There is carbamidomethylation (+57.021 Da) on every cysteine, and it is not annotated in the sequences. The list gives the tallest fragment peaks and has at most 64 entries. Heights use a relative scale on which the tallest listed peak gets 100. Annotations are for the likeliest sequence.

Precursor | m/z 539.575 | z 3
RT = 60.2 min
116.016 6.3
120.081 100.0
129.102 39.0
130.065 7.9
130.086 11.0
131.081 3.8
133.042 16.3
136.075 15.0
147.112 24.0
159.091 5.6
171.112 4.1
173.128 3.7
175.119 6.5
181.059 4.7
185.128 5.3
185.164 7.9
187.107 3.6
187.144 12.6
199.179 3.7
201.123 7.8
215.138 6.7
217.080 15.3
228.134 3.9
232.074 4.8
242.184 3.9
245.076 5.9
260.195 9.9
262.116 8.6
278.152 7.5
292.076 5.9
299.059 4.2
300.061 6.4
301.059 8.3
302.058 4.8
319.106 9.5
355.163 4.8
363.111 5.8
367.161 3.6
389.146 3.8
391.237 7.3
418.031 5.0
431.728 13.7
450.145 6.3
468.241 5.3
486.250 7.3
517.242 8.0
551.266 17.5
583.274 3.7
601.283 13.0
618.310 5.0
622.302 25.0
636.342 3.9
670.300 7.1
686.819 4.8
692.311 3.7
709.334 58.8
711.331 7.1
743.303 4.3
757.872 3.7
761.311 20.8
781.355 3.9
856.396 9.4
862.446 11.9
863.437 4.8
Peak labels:
  147.112 y1 +K
  260.195 y2 +L
  391.237 y3 +M
  551.266 y4 +C
  622.302 y5 +A
  709.334 y6 +S
  856.396 y7 +F
  686.819 y11^2
  245.076 b2 +DE
  486.250 b4 +KL
  601.283 b5 +D
  761.311 b6 +C
  129.102 y1-H2O
  130.086 y1-NH3
  242.184 y2-H2O
  692.311 y6-NH3
  355.163 b3-H2O
  468.241 b4-H2O
  583.274 b5-H2O
  743.303 b6-H2O
  217.080 a2
  232.074 internal AC
  292.076 internal CM
  319.106 internal SAC
  363.111 internal ACM
  389.146 internal LDC
  450.145 internal SACM
  517.242 internal KLDC
  120.081 imm. F
  133.042 imm. C(cam)
Sequences that fit:
  DEKLDCFSACMLK 0.99
Mods: only the fixed ones; Chemical formula: C67H109N17O23S3; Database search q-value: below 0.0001; Protein match: Putative odorant binding protein 26 (OBP26, G8B1N1); Protein positions: 58-70; Species: Nasonia vitripennis

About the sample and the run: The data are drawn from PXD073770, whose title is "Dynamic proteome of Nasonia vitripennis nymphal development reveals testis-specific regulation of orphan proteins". Sample: Nasonia vitripennis. The proteins had been digested by trypsin. Instrument = Q Exactive HF.